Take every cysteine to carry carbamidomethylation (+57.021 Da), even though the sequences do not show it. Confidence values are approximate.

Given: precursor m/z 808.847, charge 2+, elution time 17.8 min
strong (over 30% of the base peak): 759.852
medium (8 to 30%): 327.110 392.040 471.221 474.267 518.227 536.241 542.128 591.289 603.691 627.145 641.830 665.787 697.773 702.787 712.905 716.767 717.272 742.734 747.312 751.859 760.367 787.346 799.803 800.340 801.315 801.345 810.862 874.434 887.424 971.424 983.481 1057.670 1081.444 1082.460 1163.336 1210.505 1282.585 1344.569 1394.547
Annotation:
ion	m/z
y_10	1081.444
y_11 +E	1210.505
b_4	536.241
b_8	874.434
y_10-H3PO4	983.481
b_4-H2O	518.227
precursor-H3PO4^2+	759.852
precursor-NH3^2+	800.340
Candidate: DKYEPAAVS(+79.97)EQGDK (toss-up)
Precursor neutral mass: 1615.679 Da

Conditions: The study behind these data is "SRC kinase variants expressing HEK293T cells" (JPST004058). Taxon: Homo sapiens. Conditions of this sample: strain: HEK293T; material: cell lysate; extract: TiO2 phosphopeptide enrichment. Proteins were digested with trypsin.